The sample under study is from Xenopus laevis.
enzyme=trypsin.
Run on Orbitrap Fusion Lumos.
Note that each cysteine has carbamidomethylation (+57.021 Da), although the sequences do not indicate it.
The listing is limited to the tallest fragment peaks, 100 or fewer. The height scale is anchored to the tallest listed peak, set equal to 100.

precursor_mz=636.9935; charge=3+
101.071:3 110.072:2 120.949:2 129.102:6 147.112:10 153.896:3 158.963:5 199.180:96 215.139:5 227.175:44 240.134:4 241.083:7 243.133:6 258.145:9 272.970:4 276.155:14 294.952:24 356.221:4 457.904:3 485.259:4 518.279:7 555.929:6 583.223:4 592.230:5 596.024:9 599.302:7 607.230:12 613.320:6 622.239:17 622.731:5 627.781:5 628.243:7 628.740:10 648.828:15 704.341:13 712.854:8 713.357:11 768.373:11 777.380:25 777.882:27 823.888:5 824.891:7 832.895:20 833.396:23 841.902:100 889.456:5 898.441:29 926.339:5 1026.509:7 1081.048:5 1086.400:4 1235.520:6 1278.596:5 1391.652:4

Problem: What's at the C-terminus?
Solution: Lysine (K)

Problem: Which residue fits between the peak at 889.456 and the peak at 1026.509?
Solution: The gap amounts to 137.053; the matching residue is histidine (H) at residue mass 137.059.

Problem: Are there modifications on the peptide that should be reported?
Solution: Negative.

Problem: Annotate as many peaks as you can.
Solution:
y_1: 147.112
y_2: 276.155
y_4: 518.279
y_7: 889.456
y_8: 1026.509
y_11++: 648.828
y_12++: 712.854
y_13++: 777.380
y_14++: 841.902
y_15++: 898.441
b_2: 227.175
b_3: 356.221
b_4: 485.259
b_5: 613.320
y_1-H2O: 129.102
y_2-H2O: 258.145
y_12-NH3++: 704.341
y_13-H2O++: 768.373
y_14-H2O++: 832.895
y_14-NH3++: 833.396
a_2: 199.180
internal LE-CO: 215.139
internal LE: 243.133
imm. Q: 101.071
imm. H: 110.072
y_12++ M+1: 713.357
y_13++ M+1: 777.882

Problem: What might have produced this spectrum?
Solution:
  LLEEQAAQHKQDIEEK (0.99)

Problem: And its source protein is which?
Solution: Plectin isoform X1 (plec.S, A0A8J1L4U2), residues 2717 to 2732; number of other genes with the same peptide: 3.

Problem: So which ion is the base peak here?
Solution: m/z 841.902: y_14++, the last 14 residues (EEQAAQHKQDIEEK), charge 2+.

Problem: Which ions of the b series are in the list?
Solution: b2, b3, b4 and b5.